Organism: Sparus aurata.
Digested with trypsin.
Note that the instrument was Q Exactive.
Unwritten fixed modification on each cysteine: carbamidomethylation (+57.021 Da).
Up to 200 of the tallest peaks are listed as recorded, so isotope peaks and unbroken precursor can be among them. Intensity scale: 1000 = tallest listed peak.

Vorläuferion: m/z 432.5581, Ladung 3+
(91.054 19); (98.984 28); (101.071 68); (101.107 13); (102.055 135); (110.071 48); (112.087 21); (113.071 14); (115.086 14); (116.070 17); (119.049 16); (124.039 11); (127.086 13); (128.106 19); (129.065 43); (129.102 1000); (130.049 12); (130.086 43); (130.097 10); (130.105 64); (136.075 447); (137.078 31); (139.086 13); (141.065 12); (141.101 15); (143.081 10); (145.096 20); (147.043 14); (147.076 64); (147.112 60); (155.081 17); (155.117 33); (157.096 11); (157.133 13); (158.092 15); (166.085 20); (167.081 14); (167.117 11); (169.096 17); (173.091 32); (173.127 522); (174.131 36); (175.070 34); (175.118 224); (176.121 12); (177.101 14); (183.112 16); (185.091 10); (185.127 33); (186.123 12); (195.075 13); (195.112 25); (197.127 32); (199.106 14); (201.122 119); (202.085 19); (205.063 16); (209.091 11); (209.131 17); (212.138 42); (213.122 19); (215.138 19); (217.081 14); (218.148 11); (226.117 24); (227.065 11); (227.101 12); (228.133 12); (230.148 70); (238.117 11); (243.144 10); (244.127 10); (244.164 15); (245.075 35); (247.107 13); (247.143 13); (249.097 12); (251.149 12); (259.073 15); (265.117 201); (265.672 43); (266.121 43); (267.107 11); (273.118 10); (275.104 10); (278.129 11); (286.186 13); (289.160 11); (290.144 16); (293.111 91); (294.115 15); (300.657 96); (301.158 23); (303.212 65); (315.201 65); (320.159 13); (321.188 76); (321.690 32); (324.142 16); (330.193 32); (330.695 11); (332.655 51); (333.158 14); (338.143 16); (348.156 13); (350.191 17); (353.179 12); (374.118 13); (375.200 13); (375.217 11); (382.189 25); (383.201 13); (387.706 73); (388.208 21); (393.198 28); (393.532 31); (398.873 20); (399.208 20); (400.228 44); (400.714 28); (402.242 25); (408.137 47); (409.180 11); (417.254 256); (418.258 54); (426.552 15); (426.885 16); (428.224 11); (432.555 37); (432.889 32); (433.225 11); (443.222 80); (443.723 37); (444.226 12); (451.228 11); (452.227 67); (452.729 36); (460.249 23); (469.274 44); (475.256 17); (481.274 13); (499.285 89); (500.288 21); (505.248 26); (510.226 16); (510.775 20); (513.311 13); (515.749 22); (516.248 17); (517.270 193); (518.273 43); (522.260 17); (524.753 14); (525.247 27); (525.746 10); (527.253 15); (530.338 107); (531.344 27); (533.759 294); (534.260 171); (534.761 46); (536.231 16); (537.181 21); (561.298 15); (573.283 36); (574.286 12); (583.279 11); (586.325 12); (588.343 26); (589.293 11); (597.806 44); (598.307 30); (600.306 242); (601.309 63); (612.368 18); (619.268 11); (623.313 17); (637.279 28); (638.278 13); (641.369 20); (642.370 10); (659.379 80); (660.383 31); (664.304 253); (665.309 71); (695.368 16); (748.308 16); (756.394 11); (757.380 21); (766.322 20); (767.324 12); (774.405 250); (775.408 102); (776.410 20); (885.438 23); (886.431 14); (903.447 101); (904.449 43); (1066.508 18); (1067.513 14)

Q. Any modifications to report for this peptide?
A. No.

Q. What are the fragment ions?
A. imm K at 101.107, imm E at 102.055, imm R-17 at 112.087, imm Y at 136.075, imm Y+i at 137.078, y1-17 at 158.092, y1 at 175.118, y1+i at 176.121, y3^2 at 209.131, b2-18 at 212.138, b2-17 at 213.122, b2 at 230.148, y4^2 at 265.672, y2-17 at 286.186, y2 at 303.212, y5-18^2 at 321.188, y5-18^2+i at 321.690, y5^2 at 330.193, y5^2+i at 330.695, int. EDE at 374.118, b3-18 at 375.200, y6^2 at 387.706, y6^2+i at 388.208, y9^3 at 398.873, y9^3+i at 399.208, y3-17 at 400.228, int. YED at 408.137, y3 at 417.254, y3+i at 418.258, p-18^3 at 426.552, p-18^3+i at 426.885, p^3 at 432.555, p^3+i at 432.889, p^3+2i at 433.225, y7-18^2 at 443.222, y7-18^2+i at 443.723, y7-18^2+2i at 444.226, y7^2 at 452.227, y7^2+i at 452.729, y4-17 at 513.311, y8-18^2 at 524.753, y8-17^2 at 525.247, y8-17^2+i at 525.746, y4 at 530.338, y4+i at 531.344, y8^2 at 533.759, y8^2+i at 534.260, y8^2+2i at 534.761, int. KYED at 536.231, int. YEDE at 537.181, y9-17^2 at 589.293, y9^2 at 597.806, y9^2+i at 598.307, b5-18 at 619.268, b5 at 637.279, b5+i at 638.278, y5-18 at 641.369, y5-18+i at 642.370, y5 at 659.379, y5+i at 660.383, b6-18 at 748.308, y6-18 at 756.394, y6-17 at 757.380, b6 at 766.322, b6+i at 767.324, y6 at 774.405, y6+i at 775.408, y6+2i at 776.410, y7-18 at 885.438, y7 at 903.447, y7+i at 904.449, y8 at 1066.508, y8+i at 1067.513

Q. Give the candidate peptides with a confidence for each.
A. TKYEDEINKR
Match confidence: 99%